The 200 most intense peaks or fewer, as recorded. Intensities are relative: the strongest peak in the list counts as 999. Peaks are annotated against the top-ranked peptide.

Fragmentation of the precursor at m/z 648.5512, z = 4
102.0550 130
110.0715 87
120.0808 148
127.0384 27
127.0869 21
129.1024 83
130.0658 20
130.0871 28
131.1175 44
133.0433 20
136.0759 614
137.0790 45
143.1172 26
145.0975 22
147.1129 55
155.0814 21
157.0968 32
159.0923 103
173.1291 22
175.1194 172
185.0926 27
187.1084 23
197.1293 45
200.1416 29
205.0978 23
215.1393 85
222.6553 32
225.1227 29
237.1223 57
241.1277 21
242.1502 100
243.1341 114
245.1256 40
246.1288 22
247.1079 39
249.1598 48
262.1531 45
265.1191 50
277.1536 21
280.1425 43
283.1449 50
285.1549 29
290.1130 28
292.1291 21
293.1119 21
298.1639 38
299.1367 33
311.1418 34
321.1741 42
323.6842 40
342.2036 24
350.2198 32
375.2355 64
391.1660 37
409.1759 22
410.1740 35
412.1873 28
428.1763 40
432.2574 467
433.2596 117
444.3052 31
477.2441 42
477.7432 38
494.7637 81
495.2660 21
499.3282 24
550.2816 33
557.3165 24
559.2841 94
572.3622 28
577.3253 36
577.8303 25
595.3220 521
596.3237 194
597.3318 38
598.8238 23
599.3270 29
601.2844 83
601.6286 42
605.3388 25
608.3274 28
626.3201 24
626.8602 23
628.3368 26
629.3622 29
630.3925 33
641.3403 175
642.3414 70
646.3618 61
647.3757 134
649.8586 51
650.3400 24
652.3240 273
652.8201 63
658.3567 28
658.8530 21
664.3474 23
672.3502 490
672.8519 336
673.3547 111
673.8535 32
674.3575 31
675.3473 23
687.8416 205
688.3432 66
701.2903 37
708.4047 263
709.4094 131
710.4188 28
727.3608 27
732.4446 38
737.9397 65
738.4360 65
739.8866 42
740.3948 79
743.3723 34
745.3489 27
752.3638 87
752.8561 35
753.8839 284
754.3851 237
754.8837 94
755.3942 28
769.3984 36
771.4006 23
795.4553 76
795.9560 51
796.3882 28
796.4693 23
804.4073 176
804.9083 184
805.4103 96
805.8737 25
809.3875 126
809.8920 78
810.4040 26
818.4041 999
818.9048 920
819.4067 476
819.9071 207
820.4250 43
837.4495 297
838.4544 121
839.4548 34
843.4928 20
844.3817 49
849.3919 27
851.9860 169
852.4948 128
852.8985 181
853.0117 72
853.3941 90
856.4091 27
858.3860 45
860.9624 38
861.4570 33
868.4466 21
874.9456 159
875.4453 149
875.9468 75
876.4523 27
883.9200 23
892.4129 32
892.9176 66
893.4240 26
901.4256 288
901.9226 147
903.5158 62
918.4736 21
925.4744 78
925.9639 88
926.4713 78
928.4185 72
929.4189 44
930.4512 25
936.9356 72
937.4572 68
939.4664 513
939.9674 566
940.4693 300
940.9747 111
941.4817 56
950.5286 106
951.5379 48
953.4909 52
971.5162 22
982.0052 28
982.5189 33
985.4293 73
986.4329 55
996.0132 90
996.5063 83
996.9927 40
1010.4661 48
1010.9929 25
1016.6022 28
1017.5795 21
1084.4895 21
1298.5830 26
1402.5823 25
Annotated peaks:
175.1194  y1+ +R
444.3052  y3+ +IR
222.6553  y3++
646.3618  y5+ +SD
323.6842  y5++
494.7637  y8++ +NLD
559.2841  y9++ +E
652.3240  y10++ +W
687.8416  y11++ +A
752.3638  y12++ +E
809.3875  y13++ +N
852.8985  y14++ +S
901.4256  y15++ +P
601.2844  y15+++
936.9356  y16++ +A
1010.4661  y17++ +F
409.1759  b4+
743.3723  y6-H2O+
550.2816  y9-H2O++
844.3817  y14-NH3++
892.4129  y15-H2O++
892.9176  y15-NH3++
928.4185  y16-NH3++
290.1130  b3-H2O+
391.1660  b4-H2O+
701.2903  b6-H2O+
299.1367  int(PSN)
412.1873  int(TYF)
428.1763  int(PSNE)
102.0550  immonium E
120.0808  immonium F
136.0759  immonium Y
159.0923  immonium W
137.0790  immonium Y iso1
495.2660  y8++ iso1
652.8201  y10++ iso1
688.3432  y11++ iso1
809.8920  y13++ iso1
853.3941  y14++ iso1
893.4240  y15-NH3++ iso1
901.9226  y15++ iso1
Best match: GSYTYFAPSNEAWENLDSDIRR, secure
Calculated monoisotopic mass: 2590.1724 Da
Mass error: +1.3 ppm
Matched intensity: 22%
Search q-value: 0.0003
Source protein: Periostin (Postn, Q62009)
Location: 132-153
Species: Mus musculus
Residues the ladder does not order: G1-T4, N15-D17, S18-D19, I20-R21
Probable second peptide in the scan: TRDITGLREATEYEIELYGISR/4 at m/z 647.09, with y2+ 262.1531, y3+ 375.2355, y4+ 432.2574, y5+ 595.3220, y6+ 708.4047, y7+ 837.4495, y8+ 950.5286

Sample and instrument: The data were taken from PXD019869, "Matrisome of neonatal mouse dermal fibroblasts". Organism of origin: Mus musculus. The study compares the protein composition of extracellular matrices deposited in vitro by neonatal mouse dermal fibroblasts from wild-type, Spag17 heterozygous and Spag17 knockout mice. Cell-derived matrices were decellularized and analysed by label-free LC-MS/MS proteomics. The sample: material: extracellular matrix deposited by neonatal dermal fibroblasts; genotype: wild type; extract: decellularized matrix, urea solubilized, deglycosylated, Lys-C/trypsin digest. Enzyme: trypsin. The data come from LTQ Orbitrap Velos.